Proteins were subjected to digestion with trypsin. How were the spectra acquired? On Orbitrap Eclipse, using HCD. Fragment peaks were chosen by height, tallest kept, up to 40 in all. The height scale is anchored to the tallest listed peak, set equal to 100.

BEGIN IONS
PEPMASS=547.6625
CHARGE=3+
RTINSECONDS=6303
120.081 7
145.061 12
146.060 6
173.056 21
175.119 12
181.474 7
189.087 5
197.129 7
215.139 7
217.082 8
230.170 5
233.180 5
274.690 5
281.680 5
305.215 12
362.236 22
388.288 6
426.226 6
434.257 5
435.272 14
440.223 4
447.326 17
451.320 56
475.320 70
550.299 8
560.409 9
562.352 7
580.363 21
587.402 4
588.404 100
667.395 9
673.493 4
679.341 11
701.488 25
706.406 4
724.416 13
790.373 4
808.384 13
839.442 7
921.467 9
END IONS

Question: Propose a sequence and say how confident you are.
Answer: [TMTpro]-GILLTDGSEK[TMTpro] (99%)

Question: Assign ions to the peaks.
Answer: 451.320 -> y_1 | 580.363 -> y_2 | 667.395 -> y_3 | 724.416 -> y_4 | 839.442 -> y_5 | 362.236 -> b_1 | 475.320 -> b_2 | 588.404 -> b_3 | 701.488 -> b_4 | 562.352 -> y_2-H2O | 281.680 -> y_2-H2O 2+ | 706.406 -> y_4-H2O | 447.326 -> a_2 | 560.409 -> a_3 | 673.493 -> a_4 | 145.061 -> internal GS | 173.056 -> internal DG | 189.087 -> internal TD-CO | 197.129 -> internal LT-H2O | 215.139 -> internal LT | 217.082 -> internal TD | 305.215 -> cleaved tag

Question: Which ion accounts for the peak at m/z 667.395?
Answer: At m/z 667.395: y_3, corresponding to the last 3 residues (SEK), charge 1+.